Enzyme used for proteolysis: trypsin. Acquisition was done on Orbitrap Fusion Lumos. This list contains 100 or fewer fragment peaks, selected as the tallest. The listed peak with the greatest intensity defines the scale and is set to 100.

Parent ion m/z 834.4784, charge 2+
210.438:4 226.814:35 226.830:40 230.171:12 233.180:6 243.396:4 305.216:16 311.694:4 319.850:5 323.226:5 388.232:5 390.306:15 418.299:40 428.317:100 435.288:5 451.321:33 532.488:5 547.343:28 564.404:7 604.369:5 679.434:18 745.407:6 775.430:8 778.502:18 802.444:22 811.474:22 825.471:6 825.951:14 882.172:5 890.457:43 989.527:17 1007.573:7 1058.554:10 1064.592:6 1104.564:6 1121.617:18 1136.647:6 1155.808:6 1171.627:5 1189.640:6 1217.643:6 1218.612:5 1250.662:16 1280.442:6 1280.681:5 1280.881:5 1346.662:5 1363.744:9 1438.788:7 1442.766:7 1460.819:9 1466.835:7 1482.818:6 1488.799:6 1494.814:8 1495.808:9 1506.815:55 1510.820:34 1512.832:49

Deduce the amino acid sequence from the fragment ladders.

Neutral precursor mass: 1666.942 Da, from m/z 834.4784 at charge 2+.

Reading the y ions from the C-terminus, with water plus a proton (19.018) as the start:
y1 451.321: +432.303 = K(+304.21)
y2 564.404: +113.083 = L/I
y3 679.434: +115.030 = a mass that would fit D
y4 778.502: +99.068 = V
y6 1007.573: +229.071 = maybe D + N; order not shown
y7 1064.592: +57.019 = G
y8 1121.617: +57.025 = G
y9 1250.662: +129.045 = E
From the last y ion to the intact peptide (MH+): 417.29 = L/I with the terminal +304.21

The b ions, taken from the N-terminus, build up from a proton (1.007):
b1 418.299: +417.292 = L/I with the terminal +304.21
b2 547.343: +129.044 = E
b3 604.369: +57.026 = G
b5 775.430: +171.061 = maybe G + N; order not shown
b6 890.457: +115.027 = D
b7 989.527: +99.070 = V
b9 1217.643: +228.116 = maybe D + L/I, or E + V; order not shown
Delta mass, final b ion to full peptide (MH+ minus water): 432.30 = K(+304.21)

Across the two ladders, b 775.430 to the complement of y 1007.573: 114.05 = N

These singly charged ions give only part of the sequence: (+304.21)-LEGGNDV<115.030>LK(+304.21). L = Leu or Ile.

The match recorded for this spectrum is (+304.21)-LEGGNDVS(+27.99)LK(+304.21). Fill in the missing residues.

115.030 Da is S(+27.99), whose residues add up to 115.027.
Calculated mass 1666.939 Da; observed 1666.942 Da.

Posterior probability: 0.90
Peak identities: 305.216 is cleaved tag; 390.306 is a1; 418.299 is b1; 451.321 is y1; 547.343 is b2; 564.404 is y2; 604.369 is b3; 679.434 is y3; 775.430 is b5; 778.502 is y4; 825.471 is precursor-H2O++; 890.457 is b6; 989.527 is b7; 1007.573 is y6; 1064.592 is y7; 1121.617 is y8; 1189.640 is a9; 1217.643 is b9; 1250.662 is y9